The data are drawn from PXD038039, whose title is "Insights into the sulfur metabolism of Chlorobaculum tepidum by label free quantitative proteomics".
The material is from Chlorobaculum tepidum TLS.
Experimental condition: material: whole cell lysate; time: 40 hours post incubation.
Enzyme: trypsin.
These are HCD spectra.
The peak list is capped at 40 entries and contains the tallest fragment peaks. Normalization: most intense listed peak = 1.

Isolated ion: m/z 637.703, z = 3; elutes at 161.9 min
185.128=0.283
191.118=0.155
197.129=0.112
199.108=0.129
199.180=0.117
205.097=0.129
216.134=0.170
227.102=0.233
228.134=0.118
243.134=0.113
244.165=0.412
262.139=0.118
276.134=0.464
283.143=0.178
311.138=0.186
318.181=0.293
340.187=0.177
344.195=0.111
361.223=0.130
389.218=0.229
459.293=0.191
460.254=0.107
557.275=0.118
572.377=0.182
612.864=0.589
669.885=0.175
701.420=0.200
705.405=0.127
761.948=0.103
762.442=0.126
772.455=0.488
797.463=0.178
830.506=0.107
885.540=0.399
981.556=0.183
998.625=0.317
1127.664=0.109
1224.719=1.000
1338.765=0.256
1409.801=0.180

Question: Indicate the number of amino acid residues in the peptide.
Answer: 18 residues long.

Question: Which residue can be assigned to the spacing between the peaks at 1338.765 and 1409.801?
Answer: The gap comes to 71.036. The residue that fits is alanine (A), residue mass 71.037.

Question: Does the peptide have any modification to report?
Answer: Nope.

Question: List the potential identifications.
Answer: IGFAIANPELLAEISKPK [secure, 99%]

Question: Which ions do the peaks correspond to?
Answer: 185.128 -> internal AI | 199.108 -> internal PE-CO | 205.097 -> internal GF | 216.134 -> internal SK | 227.102 -> internal PE | 243.134 -> internal EL | 244.165 -> y2 | 276.134 -> internal GFA | 318.181 -> b3 | 340.187 -> internal PEL | 361.223 -> a4 | 389.218 -> b4 | 459.293 -> y4 | 572.377 -> y5 | 612.864 -> y11++ | 669.885 -> y12++ | 701.420 -> y6 | 705.405 -> y13++ | 761.948 -> y14++ | 772.455 -> y7 | 797.463 -> y15++ | 885.540 -> y8 | 998.625 -> y9 | 1127.664 -> y10 | 1224.719 -> y11 | 1338.765 -> y12 | 1409.801 -> y13

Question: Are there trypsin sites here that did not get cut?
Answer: No missed sites.